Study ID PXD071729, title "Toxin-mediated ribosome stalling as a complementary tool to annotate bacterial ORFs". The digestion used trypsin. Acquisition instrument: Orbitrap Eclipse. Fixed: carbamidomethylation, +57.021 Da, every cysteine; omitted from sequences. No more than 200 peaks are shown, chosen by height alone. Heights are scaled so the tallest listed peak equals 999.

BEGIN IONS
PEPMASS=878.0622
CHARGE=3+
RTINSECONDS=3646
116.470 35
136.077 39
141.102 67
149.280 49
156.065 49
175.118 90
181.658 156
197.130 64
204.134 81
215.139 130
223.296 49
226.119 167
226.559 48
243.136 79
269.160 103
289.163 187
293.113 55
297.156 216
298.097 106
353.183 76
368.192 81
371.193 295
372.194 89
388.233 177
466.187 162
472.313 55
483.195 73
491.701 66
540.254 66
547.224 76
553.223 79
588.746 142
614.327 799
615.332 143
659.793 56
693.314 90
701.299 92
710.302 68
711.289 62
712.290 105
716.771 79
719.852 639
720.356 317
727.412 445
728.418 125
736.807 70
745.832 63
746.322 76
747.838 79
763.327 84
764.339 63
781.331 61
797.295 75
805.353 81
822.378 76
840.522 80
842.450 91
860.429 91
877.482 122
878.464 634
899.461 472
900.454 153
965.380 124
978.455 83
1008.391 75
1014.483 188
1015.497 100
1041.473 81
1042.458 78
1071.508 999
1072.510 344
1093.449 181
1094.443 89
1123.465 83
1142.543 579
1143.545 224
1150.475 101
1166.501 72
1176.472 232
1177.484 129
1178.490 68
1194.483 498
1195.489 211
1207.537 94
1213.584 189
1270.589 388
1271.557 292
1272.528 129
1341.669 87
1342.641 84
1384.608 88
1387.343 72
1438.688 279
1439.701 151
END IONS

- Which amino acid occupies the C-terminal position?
  R, arginine.

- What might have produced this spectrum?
  APHCPAESDQTPAGAAGDGDLPEVGGR 99%

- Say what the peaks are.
  175.118 = y1, 289.163 = y3, 388.233 = y4, 614.327 = y6, 727.412 = y7, 842.450 = y8, 899.461 = y9, 1014.483 = y10, 1071.508 = y11, 1142.543 = y12, 1213.584 = y13, 1270.589 = y14, 1438.688 = y16, 719.852 = y16^2+, 466.187 = b4, 763.327 = b7, 965.380 = b9, 483.195 = b9^2+, 1093.449 = b10, 547.224 = b10^2+, 1194.483 = b11, 710.302 = b14^2+, 745.832 = b15^2+, 781.331 = b16^2+, 1176.472 = b11-H2O, 588.746 = b11-H2O^2+, 701.299 = b14-H2O^2+, 736.807 = b15-H2O^2+, 141.102 = a2, 226.119 = int(PAG), 297.156 = int(PAGA), 298.097 = int(HC), 368.192 = int(PAGAA), 615.332 = y6 13C, 720.356 = y16^2+ 13C, 728.418 = y7 13C, 1072.510 = y11 13C, 1143.545 = y12 13C, 1177.484 = b11-H2O 13C, 1178.490 = b11-H2O 13C2, 1195.489 = b11 13C, 1439.701 = y16 13C

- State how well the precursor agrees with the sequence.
  Expected m/z 878.0613; deviation +1.1 ppm.

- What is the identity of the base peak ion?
  Identity of m/z 1071.508: y11 - the last 11 residues (GDGDLPEVGGR), charge 1+.

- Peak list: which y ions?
  y1, y3, y4, y6, y7, y8, y9, y10, y11, y12, y13, y14 and y16.